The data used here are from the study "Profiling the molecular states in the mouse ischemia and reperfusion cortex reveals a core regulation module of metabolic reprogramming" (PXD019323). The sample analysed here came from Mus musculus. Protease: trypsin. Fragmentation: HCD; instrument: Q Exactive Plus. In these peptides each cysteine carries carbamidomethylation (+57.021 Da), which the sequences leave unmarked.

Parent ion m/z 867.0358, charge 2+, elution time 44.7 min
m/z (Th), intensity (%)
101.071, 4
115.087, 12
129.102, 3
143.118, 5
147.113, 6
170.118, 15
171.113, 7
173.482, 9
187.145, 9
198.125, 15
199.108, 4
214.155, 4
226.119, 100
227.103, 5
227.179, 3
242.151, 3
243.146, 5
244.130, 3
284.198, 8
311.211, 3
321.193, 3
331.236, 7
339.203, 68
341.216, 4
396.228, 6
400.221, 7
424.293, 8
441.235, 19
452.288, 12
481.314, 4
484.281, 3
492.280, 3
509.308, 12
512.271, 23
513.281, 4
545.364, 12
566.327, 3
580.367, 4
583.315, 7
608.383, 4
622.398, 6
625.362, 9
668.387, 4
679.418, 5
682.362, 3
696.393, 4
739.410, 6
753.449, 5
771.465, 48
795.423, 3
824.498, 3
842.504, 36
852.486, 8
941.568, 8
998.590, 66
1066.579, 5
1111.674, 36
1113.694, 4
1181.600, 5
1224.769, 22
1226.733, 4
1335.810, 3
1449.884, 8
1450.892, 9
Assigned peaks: 147.113 -> y1+ +K; 331.236 -> y3+ +AI; 545.364 -> y4+ +K[+86.0368]; 771.465 -> y6+ +PE; 842.504 -> y7+ +A; 941.568 -> y8+ +V; 998.590 -> y9+ +G; 1111.674 -> y10+ +I; 1224.769 -> y11+ +L; 1449.884 -> y13+ +PQ; 171.113 -> b2+ +GL; 284.198 -> b3+ +I; 509.308 -> b5+ +PQ; 622.398 -> b6+ +L; 129.102 -> y1-H2O+; 753.449 -> y6-H2O+; 824.498 -> y7-H2O+; 1335.810 -> y12-NH3+; 668.387 -> y12-NH3++; 492.280 -> b5-NH3+; 143.118 -> a2+; 481.314 -> a5+; 198.125 -> int(PQ-CO); 199.108 -> int(PE-CO); 214.155 -> int(QL-CO); 226.119 -> int(PQ); 227.103 -> int(PE); 242.151 -> int(QL); 339.203 -> int(IPQ); 441.235 -> int(PEK[+86.0368]); 452.288 -> int(LIPQ); 512.271 -> int(APEK[+86.0368]); 101.071 -> imm Q; 1450.892 -> y13+ isotope
What it could be:
- GLIPQLIGVAPEK[+86.0368]AIK (medium, 75%)
- GLLPQLLGVAPEK[+86.0368]AIK (very low, 10%)
Measured neutral mass: 1732.057 Da